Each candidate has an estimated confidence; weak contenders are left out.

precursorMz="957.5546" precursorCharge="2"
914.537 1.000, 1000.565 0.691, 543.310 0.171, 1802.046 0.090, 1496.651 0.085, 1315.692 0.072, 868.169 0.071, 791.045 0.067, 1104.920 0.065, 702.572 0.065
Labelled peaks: 914.54 is y7, 1000.57 is b9
Proposed peptides:
- ISLFLFAAHLHEFLKK - 0.60

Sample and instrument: The sample was sourced from Bacillus subtilis subsp. subtilis str. 168. Experimental condition: strain: 168. Proteins were cut into peptides with trypsin. Spectra from Q Exactive.